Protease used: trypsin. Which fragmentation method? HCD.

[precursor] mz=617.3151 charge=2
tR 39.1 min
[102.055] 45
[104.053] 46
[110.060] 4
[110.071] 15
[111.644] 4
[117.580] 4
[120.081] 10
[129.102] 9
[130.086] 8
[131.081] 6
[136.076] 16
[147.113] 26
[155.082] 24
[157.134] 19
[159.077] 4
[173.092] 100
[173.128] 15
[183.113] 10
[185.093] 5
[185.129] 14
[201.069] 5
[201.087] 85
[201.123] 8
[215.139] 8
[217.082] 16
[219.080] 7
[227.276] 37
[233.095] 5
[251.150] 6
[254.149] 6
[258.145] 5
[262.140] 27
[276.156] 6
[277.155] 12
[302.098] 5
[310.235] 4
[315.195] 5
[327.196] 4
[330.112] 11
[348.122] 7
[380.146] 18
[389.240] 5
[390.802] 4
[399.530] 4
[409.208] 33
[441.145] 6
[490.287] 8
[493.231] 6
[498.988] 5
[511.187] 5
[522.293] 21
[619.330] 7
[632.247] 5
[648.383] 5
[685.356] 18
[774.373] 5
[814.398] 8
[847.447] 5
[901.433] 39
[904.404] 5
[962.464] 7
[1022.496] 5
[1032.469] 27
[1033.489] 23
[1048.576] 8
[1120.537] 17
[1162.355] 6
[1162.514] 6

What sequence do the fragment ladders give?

Given a precursor m/z of 617.3151 and a charge of 2+, the neutral mass equals 1232.616 Da.

With water plus a proton (19.018) as the starting point, the y ladder from the C-terminus reads:
y1 147.113: +128.095 = K
y2 276.156: +129.043 = E
y3 389.240: +113.084 = L/I
y4 490.287: +101.047 = T
y5 619.330: +129.043 = E
y7 847.447: +228.117 = maybe D + L/I, or E + V; order not shown
y8 962.464: +115.017 = D
y10 1120.537: +158.073 = maybe A + S, or G + T; order not shown
The gap from the last y ion to the whole peptide (MH+) is 113.09, which corresponds to L/I

Result: L<gap 158.073>D<gap 228.117>ETLEK, incomplete where a mass is shown. L = Leu or Ile.

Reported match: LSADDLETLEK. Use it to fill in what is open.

158.073 Da is SA, whose residues add up to 158.069.
228.117 Da is DL, whose residues add up to 228.111.
Calculated mass 1232.614 Da; observed 1232.616 Da.

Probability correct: 99%
Interpreted peaks: E immonium = 102.06, y1-H2O = 129.10, y1-NH3 = 130.09, y1 = 147.11, a2 = 173.13, b2-H2O = 183.11, b2 = 201.12, b3-H2O = 254.15, y2-H2O = 258.15, y2 = 276.16, y3 = 389.24, y4 = 490.29, y5 = 619.33, y7 = 847.45, y8 = 962.46, y10 = 1120.54